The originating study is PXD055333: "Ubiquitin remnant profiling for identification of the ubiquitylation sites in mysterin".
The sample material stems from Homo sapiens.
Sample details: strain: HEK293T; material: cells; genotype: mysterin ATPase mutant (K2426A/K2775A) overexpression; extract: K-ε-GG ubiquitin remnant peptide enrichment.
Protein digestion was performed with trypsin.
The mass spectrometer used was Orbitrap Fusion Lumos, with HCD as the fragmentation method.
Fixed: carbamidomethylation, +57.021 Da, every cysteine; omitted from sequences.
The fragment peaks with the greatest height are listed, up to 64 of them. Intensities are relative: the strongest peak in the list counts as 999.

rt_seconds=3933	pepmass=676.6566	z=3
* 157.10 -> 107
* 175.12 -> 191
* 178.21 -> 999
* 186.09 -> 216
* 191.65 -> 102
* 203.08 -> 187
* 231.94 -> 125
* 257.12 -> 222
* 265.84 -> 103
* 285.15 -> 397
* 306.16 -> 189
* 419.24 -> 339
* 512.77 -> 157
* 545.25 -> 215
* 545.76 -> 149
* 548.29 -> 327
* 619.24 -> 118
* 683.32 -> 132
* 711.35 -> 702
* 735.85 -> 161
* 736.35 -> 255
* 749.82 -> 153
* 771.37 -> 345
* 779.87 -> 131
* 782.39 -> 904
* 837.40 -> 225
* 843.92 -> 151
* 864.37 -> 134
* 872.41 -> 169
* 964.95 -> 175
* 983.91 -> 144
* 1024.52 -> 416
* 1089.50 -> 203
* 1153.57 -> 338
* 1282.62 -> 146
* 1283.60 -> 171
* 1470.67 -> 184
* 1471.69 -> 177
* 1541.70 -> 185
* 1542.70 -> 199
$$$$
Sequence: VGQAMASTEEK(gg)AYEIMR 0.99
Mods: a diglycine remnant of ubiquitin on K11 | Formula: C84H138N24O30S2 | Monoisotopic mass: 2026.9452 Da | Mass error: +1.4 ppm | Bonds covered: 14 of 16 | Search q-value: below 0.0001 | From protein: Dolichyl-diphosphooligosaccharide--protein glycosyltransferase subunit STT3A (STT3A, P46977) | Protein positions: 555-571 | Protein's organism: Homo sapiens | Observed mass: 2026.948 Da | Stretches of unproven order: A4-M5, S7-T8
Peak identities: 157.10 [b(2)], 175.12 [y(1)], 186.09 [internal GQ], 203.08 [internal AM], 257.12 [internal GQA], 285.15 [b(3)], 306.16 [y(2)], 419.24 [y(3)], 512.77 [y(7) 2+], 548.29 [y(4)], 683.32 [y(10)-H2O 2+], 711.35 [y(5)], 735.85 [y(11) 2+], 736.35 [y(11) 2+ isotope], 771.37 [y(12) 2+], 782.39 [y(6)], 872.41 [y(14) 2+], 964.95 [y(16) 2+], 1024.52 [y(7)], 1153.57 [y(8)], 1282.62 [y(9)], 1470.67 [y(11)]